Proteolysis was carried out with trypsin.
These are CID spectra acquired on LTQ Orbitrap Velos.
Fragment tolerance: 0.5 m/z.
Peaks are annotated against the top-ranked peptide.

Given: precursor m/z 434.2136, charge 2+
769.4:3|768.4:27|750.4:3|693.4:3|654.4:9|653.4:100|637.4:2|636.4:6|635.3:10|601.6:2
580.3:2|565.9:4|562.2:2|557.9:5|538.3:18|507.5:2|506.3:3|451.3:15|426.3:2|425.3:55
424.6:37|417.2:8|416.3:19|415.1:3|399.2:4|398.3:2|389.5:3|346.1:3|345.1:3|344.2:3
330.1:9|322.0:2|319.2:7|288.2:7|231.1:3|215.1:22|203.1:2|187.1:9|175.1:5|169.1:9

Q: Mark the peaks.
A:
| m/z | ion |
|---|---|
| 175.1 | y1 +R |
| 288.2 | y2 +I |
| 451.3 | y3 +Y |
| 538.3 | y4 +S |
| 653.4 | y5 +D |
| 768.4 | y6 +D |
| 215.1 | b2 +VD |
| 330.1 | b3 +D |
| 417.2 | b4 +S |
| 580.3 | b5 +Y |
| 693.4 | b6 +I |
| 635.3 | y5-H2O |
| 750.4 | y6-H2O |
| 399.2 | b4-H2O |
| 562.2 | b5-H2O |
| 187.1 | a2 |
| 425.3 | precursor-H2O++ |
| 654.4 | y5 iso1 |
| 769.4 | y6 iso1 |

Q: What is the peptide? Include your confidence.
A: VDDSYIR
Reliability: 0.99

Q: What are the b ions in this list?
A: b2, b3, b4, b5 and b6.

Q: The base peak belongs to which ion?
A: The peak at m/z 653.4 is y5: the last 5 residues (DSYIR), charge 1+.

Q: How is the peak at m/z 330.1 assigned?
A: The identity of the m/z 330.1 peak is b3: the first 3 residues (VDD), charge 1+.